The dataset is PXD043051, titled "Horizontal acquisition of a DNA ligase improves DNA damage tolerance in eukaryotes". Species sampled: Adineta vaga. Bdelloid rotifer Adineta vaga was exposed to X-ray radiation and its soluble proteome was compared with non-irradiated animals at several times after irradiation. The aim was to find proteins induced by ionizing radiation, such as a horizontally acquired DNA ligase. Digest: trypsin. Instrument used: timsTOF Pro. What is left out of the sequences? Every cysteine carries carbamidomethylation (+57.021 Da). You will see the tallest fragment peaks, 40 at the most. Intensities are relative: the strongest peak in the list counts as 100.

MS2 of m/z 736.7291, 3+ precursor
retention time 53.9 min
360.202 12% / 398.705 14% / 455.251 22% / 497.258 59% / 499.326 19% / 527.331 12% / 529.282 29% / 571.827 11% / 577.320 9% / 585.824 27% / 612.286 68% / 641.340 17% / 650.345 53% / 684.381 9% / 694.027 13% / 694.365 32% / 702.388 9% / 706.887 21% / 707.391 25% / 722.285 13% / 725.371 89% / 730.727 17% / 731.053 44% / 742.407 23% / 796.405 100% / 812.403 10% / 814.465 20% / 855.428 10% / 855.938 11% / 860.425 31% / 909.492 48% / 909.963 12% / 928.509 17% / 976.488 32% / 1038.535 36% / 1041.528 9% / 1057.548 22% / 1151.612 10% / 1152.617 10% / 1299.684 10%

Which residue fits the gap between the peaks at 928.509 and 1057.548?
Gap of 129.039 observed, consistent with residue mass 129.043 for glutamate (E).

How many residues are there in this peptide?
It has 19 residues.

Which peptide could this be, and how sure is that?
KKLESDINELEIALDHANR
Estimated confidence: very high, 99%

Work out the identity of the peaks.
360.20 y3; 398.71 y7(2+); 455.25 y8(2+); 497.26 y4; 499.33 b4; 529.28 b9(2+); 585.82 b10(2+); 612.29 y5; 641.34 b11-18(2+); 650.35 b11(2+); 694.03 y18(3+); 706.89 b12(2+); 707.39 b12(2+) 13C; 725.37 y6; 730.73 prec-18(3+); 731.05 prec-17(3+); 742.41 b13(2+); 796.41 y7; 814.47 b7; 855.43 y15(2+); 909.49 y8; 928.51 b8; 976.49 y17(2+); 1038.54 y9; 1057.55 b9; 1151.61 y10; 1152.62 b10-18; 1299.68 b11